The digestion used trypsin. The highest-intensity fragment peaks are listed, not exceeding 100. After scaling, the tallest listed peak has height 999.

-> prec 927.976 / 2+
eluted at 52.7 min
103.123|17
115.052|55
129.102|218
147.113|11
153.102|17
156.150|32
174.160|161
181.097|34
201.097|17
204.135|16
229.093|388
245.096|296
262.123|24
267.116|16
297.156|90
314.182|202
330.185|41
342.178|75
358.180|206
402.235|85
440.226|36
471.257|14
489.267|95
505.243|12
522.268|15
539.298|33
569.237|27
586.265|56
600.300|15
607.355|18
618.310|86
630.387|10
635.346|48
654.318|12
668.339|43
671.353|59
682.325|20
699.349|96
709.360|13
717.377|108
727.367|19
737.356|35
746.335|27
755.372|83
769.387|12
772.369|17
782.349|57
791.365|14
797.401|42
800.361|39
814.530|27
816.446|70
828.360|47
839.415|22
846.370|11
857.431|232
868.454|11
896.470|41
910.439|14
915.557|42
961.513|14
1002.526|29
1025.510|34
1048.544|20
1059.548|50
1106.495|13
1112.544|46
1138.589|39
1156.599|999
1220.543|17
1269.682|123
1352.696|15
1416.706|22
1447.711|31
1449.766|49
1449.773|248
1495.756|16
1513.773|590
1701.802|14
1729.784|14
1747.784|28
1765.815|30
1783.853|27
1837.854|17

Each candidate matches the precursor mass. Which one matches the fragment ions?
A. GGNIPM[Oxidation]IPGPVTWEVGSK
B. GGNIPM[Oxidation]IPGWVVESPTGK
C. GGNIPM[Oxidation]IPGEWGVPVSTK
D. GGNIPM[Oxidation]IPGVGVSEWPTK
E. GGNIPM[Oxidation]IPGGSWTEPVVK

Choose B, GGNIPM[Oxidation]IPGWVVESPTGK.

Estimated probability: 99%
Interpreted peaks: 147.113 = y1 | 204.135 = y2 | 402.235 = y4 | 489.267 = y5 | 618.310 = y6 | 717.377 = y7 | 816.446 = y8 | 1002.526 = y9 | 1059.548 = y10 | 1156.599 = y11 | 1269.682 = y12 | 635.346 = y12^2+ | 1513.773 = y14 | 115.052 = b2 | 229.093 = b3 | 342.178 = b4 | 586.265 = b6 | 699.349 = b7 | 129.102 = y1-H2O | 471.257 = y5-H2O | 600.300 = y6-H2O | 1449.773 = y14-CH4SO | 1495.756 = y14-H2O | 522.268 = b6-CH4SO | 569.237 = b6-NH3 | 682.325 = b7-NH3 | 201.097 = a3 | 314.182 = a4 | 671.353 = a7 | 245.096 = int PM[Oxidation] | 358.180 = int IPM[Oxidation] | 440.226 = int PGWV | 539.298 = int PGWVV | 668.339 = int PGWVVE